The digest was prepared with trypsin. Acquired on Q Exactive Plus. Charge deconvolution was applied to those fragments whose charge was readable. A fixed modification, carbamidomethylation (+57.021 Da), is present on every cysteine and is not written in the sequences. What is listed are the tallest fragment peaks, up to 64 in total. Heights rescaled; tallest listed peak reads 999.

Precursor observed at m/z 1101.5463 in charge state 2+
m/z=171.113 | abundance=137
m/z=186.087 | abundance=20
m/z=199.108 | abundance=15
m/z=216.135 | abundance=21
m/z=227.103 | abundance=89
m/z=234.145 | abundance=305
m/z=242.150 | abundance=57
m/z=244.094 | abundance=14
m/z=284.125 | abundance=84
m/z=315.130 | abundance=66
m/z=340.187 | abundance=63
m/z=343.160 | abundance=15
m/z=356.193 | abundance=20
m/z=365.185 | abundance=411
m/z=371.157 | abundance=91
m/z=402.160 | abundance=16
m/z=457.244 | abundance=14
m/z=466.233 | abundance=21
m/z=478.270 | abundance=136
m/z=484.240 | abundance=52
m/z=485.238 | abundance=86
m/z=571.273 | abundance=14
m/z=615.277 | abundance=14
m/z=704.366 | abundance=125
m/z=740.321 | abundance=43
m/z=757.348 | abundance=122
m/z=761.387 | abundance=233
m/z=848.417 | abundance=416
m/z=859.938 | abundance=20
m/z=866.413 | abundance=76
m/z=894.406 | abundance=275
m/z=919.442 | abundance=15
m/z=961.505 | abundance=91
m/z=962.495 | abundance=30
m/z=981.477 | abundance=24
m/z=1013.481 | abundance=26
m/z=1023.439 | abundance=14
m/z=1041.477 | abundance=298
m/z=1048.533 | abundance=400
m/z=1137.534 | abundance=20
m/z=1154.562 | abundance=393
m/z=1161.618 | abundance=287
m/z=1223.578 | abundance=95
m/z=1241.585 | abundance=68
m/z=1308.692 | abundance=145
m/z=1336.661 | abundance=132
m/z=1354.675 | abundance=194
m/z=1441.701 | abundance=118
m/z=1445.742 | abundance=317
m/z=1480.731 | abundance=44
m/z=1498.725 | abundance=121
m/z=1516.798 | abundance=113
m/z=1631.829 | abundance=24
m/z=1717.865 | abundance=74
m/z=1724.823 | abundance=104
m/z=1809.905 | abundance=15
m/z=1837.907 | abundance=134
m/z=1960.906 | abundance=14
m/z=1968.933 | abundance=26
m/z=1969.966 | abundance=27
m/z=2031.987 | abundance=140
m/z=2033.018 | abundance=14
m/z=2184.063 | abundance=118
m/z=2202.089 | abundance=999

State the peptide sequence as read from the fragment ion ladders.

Precursor (2+) at m/z 1101.5463: neutral mass 2201.078 Da.

y ladder as read from the C-terminus, with water plus a proton (19.018) as the base:
y2 234.145: +215.127 = possibly K + S (order not shown)
y3 365.185: +131.040 = M
y4 478.270: +113.085 = L/I
y6 704.366: +226.096 = possibly E + P (order not shown)
y7 761.387: +57.021 = G
y8 848.417: +87.030 = S
y9 961.505: +113.088 = L/I
y10 1048.533: +87.028 = S
y11 1161.618: +113.085 = L/I
y12 1308.692: +147.074 = F
y13 1445.742: +137.050 = H
y14 1516.798: +71.056 = A
y16 1717.865: +201.067 = possibly N + S (order not shown)
y? 2031.987: +314.122 = possibly Q + W (order not shown)
From the last y ion to the whole peptide (MH+): 170.10 = possibly A + V, or G + L/I (order not shown)

From a start of one proton (1.007), the b ions read from the N-terminal end:
b2 171.113: +170.106 = possibly A + V, or G + L/I (order not shown)
b3 242.150: +71.037 = A
b4 356.193: +114.043 = N
b5 485.238: +129.045 = E
b? 757.348: +272.110 = a gap (residues unknown)
b? 894.406: +137.058 = H
b? 1041.477: +147.071 = F
b? 1154.562: +113.085 = L/I
b? 1241.585: +87.023 = S
b? 1354.675: +113.090 = L/I
b? 1441.701: +87.026 = S
b? 1498.725: +57.024 = G
b? 1724.823: +226.098 = possibly E + P (order not shown)
b? 1837.907: +113.084 = L/I
b? 1968.933: +131.026 = M
MH+ less water exceeds the last b ion by 215.14, corresponding to possibly K + S (order not shown)

Putting the steps together: <gap 170.106>ANE<gap 201.067>AHFLSLSG<gap 226.098>LM<gap 215.127>. This is not a full sequence. Read L as L or I.

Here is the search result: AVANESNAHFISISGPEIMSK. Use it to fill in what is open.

Gap 170.106 -> AV (170.106)
Gap 201.067 -> SN (201.075)
Gap 226.098 -> PE (226.095)
Gap 215.127 -> SK (215.127)
Peptide mass: 2201.079 Da (calculated).

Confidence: confident
Labelled peaks: 171.113 (b2), 186.087 (int. AN), 199.108 (int. PE-28), 216.135 (y2-18), 227.103 (int. PE), 234.145 (y2), 242.150 (b3), 244.094 (int. NE), 284.125 (int. GPE), 315.130 (int. ANE), 340.187 (int. PEI), 356.193 (b4), 365.185 (y3), 371.157 (int. SGPE), 402.160 (int. ANES), 457.244 (a5), 478.270 (y4), 485.238 (b5), 704.366 (y6), 740.321 (b8-17), 757.348 (b8), 761.387 (y7), 848.417 (y8), 866.413 (a9), 894.406 (b9), 961.505 (y9), 1013.481 (a10), 1041.477 (b10), 1048.533 (y10), 1137.534 (b11-17), 1154.562 (b11), 1161.618 (y11), 1223.578 (b12-18), 1241.585 (b12), 1308.692 (y12), 1336.661 (b13-18), 1354.675 (b13), 1441.701 (b14), 1445.742 (y13), 1480.731 (b15-18), 1498.725 (b15), 1516.798 (y14), 1717.865 (y16), 1724.823 (b17), 1809.905 (a18), 1837.907 (b18), 1968.933 (b19), 2031.987 (y19), 2202.089 (parent)